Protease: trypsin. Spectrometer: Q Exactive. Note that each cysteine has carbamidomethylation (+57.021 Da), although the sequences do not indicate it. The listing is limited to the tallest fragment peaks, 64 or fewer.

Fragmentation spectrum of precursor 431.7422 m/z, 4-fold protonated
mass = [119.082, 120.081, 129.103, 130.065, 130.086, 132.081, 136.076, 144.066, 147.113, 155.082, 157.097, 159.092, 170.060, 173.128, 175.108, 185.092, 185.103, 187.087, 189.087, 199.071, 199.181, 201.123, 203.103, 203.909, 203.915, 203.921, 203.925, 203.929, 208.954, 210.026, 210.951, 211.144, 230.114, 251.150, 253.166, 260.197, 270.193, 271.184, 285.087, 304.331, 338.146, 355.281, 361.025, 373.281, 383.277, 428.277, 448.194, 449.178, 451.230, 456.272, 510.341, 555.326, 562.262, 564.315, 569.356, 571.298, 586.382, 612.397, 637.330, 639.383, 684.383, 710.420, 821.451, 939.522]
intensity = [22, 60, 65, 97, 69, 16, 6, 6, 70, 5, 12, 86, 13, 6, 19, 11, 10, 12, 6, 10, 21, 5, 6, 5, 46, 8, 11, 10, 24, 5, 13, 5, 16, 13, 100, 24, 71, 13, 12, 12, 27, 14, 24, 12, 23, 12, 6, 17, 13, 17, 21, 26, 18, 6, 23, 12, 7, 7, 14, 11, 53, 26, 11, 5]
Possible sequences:
* IRIWDTTQAEHLLK - very high, 99%
Formula: C78H126N22O22
Calculated monoisotopic mass: 1722.9417 Da
Precursor error: -1.2 ppm
Intensity explained: 57%
Precursor neutral mass: 1722.940 Da
Residues the ladder does not order: I1-R2, T7-Q8
Matched peaks:
ion	m/z
b2-NH3	253.166
immonium W	159.092
b2	270.193
y1	147.113
y1-NH3	130.086
y1-H2O	129.103
b5	684.383
int AEH	338.146
y6	710.420
y2	260.197
b3	383.277
b4	569.356
y4	510.341
int TT-CO	175.108
int RIW	456.272
int TQ	230.114
a3	355.281
int HL	251.150
b11+++	451.230
int RIWD	571.298
y3	373.281
y7-NH3	821.451
y5	639.383
int TT-H2O	185.092
int TT	203.103
y8	939.522